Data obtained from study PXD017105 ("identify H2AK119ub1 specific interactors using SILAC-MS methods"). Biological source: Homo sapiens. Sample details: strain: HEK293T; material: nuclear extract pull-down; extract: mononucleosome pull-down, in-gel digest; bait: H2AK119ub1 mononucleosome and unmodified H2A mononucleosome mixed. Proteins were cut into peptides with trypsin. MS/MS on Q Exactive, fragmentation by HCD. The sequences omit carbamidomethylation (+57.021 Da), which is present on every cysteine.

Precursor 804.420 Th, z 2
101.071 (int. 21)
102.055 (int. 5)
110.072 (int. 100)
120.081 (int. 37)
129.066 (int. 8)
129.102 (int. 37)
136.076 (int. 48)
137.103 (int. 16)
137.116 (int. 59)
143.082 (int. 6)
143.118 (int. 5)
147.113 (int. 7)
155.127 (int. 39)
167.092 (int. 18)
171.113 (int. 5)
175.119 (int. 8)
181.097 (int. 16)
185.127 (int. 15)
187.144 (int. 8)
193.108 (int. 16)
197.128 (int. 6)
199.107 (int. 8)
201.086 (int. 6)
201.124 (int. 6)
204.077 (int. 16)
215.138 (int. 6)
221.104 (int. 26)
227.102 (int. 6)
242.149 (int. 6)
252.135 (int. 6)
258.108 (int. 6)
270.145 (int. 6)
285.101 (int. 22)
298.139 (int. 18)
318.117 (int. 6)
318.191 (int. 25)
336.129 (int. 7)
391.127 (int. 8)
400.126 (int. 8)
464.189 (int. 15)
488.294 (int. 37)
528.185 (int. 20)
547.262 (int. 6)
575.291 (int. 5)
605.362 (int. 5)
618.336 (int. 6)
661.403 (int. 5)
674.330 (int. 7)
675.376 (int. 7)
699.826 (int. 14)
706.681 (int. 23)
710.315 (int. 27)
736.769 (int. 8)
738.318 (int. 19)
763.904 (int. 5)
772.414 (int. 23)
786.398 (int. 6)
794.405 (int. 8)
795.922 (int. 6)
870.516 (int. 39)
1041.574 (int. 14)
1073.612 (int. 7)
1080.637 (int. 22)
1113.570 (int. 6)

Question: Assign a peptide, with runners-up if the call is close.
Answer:
1) HM(ox)DQPLPTAIGLYK(+8)	confident

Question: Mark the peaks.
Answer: immonium H (110.07); y1-H2O (137.12); immonium Y (136.08); y8 (870.52); y1 (155.13); y4 (488.29); b2-CH4SO (221.10); y2 (318.19); parent-CH4SO++ (772.41); y10 (1080.64); b2 (285.10); immonium Q (101.07); b4 (528.19); b6 (738.32); b4-CH4SO (464.19); int(M(ox)DQ) (391.13); b3 (400.13); b3-CH4SO (336.13); int(AIG) (242.15); b11-CH4SO (1113.57); int(PTA) (270.15); int(PTA-H2O) (252.14)

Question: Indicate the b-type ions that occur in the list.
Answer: b2, b3, b4 and b6.

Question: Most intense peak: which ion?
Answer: Ion: immonium H. m/z: 110.072. Corresponds to the immonium ion of histidine.